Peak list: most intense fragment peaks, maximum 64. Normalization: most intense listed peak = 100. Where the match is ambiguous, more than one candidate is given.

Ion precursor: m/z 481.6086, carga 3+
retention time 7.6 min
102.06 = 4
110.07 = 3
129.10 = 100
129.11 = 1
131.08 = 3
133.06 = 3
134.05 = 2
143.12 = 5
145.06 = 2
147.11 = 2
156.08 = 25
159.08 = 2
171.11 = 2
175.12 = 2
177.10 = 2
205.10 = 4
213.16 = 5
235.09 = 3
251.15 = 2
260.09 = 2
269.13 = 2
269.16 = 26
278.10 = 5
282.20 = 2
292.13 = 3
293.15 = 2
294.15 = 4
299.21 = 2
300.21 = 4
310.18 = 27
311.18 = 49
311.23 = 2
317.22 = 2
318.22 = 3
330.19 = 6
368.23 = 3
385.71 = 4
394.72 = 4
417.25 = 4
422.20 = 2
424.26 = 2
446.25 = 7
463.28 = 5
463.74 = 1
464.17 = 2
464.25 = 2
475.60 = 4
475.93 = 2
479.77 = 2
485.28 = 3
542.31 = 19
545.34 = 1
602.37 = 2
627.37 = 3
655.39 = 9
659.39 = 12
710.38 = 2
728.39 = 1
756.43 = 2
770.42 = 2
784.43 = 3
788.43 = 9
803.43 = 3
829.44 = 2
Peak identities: y(1) (175.12), y(3) (417.25), y(4) (545.34), y(5) (602.37), y(6) (659.39), y(6)²⁺ (330.19), y(7) (788.43), y(7)²⁺ (394.72), y(9)²⁺ (479.77), b(5) (485.28), b(6) (542.31), b(7) (655.39), b(8) (784.43), y(7)-H2O (770.42), y(7)-H2O²⁺ (385.71), b(3)-H2O (311.18), a(1) (129.11), a(8) (756.43), prec-H2O³⁺ (475.60), prec-NH3³⁺ (475.93), internal GKI (299.21), E immonium (102.06)
Peptide matches:
1. RATGVGLEGGKIER 99%
Calculated mass: 1441.8001 Da
Error: +2.7 ppm
Matched intensity: 34%
Bond coverage: 8 of 13
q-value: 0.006
Source protein: TldD protein (SAMN02745219_01738, A0A1M6GHM3)
Location: 30-43
Neutral mass: 1441.804 Da

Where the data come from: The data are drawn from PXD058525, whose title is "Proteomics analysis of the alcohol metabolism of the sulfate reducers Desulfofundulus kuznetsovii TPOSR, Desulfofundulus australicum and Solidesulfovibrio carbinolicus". Protease used: trypsin. Precursors were fragmented using HCD; instrument: Orbitrap Exploris 480.